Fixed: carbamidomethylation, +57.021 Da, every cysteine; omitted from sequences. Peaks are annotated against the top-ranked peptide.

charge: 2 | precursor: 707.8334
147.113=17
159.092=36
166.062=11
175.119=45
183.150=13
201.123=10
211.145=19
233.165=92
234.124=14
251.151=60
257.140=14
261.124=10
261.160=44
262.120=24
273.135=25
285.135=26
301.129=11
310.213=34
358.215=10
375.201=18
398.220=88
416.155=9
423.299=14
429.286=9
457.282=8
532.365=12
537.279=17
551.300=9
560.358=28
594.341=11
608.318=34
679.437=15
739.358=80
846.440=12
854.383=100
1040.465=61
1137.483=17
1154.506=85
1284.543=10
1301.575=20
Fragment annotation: 175.119 is y1 +R; 537.279 is y4 +NTF; 608.318 is y5 +A; 739.358 is y6 +M; 854.383 is y7 +D; 1040.465 is y8 +W; 1154.506 is y9 +N; 1301.575 is y10 +F; 261.160 is b2 +IF; 375.201 is b3 +N; 1137.483 is y9-NH3; 1284.543 is y10-NH3; 233.165 is a2; 234.124 is int FN-CO; 262.120 is int FN; 273.135 is int NW-CO; 301.129 is int NW; 416.155 is int NWD; 159.092 is imm W
Assignment: IFNWDMANTFR - confident
Error: +1.6 ppm
Matched intensity: 63%
Neutral mass: 1413.652 Da

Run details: Source organism: Bombyx mori. The sample: material: whole animal; time: egg, freshly laid (white); stage: egg. Proteolytic enzyme: trypsin. How were the spectra acquired? On Orbitrap Exploris 480, using HCD.